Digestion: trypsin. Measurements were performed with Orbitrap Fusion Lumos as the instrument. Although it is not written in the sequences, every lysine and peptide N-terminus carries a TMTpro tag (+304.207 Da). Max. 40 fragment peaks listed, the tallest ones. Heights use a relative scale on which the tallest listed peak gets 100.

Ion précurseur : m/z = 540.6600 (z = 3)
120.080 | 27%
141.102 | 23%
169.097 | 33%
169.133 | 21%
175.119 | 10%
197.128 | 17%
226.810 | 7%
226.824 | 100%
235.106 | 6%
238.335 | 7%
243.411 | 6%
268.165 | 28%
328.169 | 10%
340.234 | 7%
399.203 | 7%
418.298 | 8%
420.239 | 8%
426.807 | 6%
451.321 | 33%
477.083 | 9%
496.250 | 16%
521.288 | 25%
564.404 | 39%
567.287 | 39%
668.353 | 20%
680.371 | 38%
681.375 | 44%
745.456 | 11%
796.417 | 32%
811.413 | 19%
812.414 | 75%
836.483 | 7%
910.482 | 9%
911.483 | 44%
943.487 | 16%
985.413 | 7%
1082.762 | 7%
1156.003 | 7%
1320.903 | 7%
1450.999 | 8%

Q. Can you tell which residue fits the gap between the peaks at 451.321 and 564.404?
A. That is a gap of 113.083, so it matches leucine or isoleucine (L/I) (residue mass 113.084).

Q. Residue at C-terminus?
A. Residue: lysine (K).

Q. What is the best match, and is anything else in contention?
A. DTFQFILK 99%

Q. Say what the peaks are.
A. 451.321 = y1 +K | 564.404 = y2 +L | 420.239 = b1 +D | 521.288 = b2 +T | 668.353 = b3 +F | 796.417 = b4 +Q | 943.487 = b5 +F | 120.080 = F immonium